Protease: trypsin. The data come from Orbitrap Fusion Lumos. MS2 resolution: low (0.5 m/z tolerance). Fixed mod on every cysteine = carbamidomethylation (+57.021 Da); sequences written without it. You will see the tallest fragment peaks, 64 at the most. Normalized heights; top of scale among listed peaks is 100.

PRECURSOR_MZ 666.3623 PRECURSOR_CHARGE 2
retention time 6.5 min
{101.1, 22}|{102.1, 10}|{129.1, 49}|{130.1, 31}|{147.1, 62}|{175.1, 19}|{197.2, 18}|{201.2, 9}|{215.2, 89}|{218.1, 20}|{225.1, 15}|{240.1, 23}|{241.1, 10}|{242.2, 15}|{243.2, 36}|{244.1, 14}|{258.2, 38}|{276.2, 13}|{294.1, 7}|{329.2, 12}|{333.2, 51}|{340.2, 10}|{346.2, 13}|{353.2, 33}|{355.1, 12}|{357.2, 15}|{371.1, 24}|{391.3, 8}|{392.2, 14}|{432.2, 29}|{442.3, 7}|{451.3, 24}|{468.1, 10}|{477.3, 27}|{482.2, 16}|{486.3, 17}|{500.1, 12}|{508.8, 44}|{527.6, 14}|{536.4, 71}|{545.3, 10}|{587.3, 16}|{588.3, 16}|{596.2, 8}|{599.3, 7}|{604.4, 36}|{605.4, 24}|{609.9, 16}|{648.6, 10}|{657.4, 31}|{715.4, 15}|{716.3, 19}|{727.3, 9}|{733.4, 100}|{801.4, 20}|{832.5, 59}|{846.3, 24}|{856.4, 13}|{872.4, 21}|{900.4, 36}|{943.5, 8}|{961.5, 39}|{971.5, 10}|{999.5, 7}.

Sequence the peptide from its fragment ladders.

The precursor sits at m/z 666.3623 with charge 2+, so the neutral mass is 1330.710 Da.

Here is the y series, read from the C-terminus and starting from water plus a proton (19.018):
y1 147.1: +128.1 = K/Q
y2 276.2: +129.1 = E
y3 432.2: +156.0 = R
y4 545.3: +113.1 = L/I
y6 733.4: +188.1 = possibly G + M, or S + T
y7 846.3: +112.9 = L/I
From the last y ion to the whole peptide (MH+): 485.4 = an unassigned stretch

b ions in order from the N-terminus, measured from a proton (1.007):
b2 243.2: +242.2 = possibly E + L/I, or K/Q + N
b3 357.2: +114.0 = N
b4 486.3: +129.1 = E
b5 599.3: +113.0 = L/I
b? 900.4: +301.1 = possibly D + W
Final b -> MH+ less water: 413.3 = an unassigned stretch

So far the sequence reads (242.2 Da)NEL(188.1 Da)LRE(K/Q), with masses in place of the unread parts. L stands for leucine or isoleucine, which have the same mass.

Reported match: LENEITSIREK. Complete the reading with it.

The gap of 242.2 is LE, calculated 242.127.
The gap of 188.1 is TS, calculated 188.080.
Peptide mass: 1330.709 Da (calculated).

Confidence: 0.99
Fragment assignments: 147.1 (y1), 276.2 (y2), 432.2 (y3), 545.3 (y4), 733.4 (y6), 846.3 (y7), 609.9 (y10++), 243.2 (b2), 357.2 (b3), 486.3 (b4), 599.3 (b5), 900.4 (b8), 129.1 (y1-H2O), 715.4 (y6-H2O), 716.3 (y6-NH3), 225.1 (b2-H2O), 340.2 (b3-NH3), 468.1 (b4-H2O), 215.2 (a2), 329.2 (a3), 872.4 (a8), 657.4 (precursor-H2O++)